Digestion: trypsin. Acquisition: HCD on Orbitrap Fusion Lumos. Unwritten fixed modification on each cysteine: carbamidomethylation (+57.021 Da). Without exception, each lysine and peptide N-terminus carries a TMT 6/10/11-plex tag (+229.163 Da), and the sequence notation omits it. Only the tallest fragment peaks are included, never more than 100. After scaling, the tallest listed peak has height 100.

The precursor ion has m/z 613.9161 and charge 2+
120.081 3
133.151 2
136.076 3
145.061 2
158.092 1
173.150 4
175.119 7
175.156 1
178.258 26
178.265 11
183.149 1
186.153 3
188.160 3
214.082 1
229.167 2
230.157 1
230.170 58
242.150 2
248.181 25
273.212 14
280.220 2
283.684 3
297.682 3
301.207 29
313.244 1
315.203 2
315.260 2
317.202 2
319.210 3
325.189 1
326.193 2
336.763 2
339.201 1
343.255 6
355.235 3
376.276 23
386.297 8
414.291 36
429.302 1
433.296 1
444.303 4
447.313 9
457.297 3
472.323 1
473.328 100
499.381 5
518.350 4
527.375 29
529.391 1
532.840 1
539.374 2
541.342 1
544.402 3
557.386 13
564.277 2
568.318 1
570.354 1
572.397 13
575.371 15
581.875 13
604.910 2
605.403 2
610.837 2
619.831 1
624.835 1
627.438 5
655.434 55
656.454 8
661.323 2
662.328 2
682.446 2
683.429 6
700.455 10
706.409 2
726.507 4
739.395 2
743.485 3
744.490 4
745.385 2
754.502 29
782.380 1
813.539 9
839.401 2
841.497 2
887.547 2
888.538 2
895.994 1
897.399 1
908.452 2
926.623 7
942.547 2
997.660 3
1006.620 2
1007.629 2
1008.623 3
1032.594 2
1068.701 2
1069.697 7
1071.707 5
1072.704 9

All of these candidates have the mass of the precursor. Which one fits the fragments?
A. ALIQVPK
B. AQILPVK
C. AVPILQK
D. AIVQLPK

A

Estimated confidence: 0.99
Peak labels: y1 (376.28); y2 (473.33); y3 (572.40); y4 (700.46); y5 (813.54); y6 (926.62); b1 (301.21); b2 (414.29); b3 (527.38); b4 (655.43); b5 (754.50); y4-H2O (682.45); y4-NH3 (683.43); a1 (273.21); a2 (386.30); a3 (499.38); a4 (627.44); a5 (726.51); precursor-H2O^2 (604.91); precursor-NH3^2 (605.40); int. IQ (242.15); int. QVP (325.19); int. LIQ (355.24); intact tag (230.17)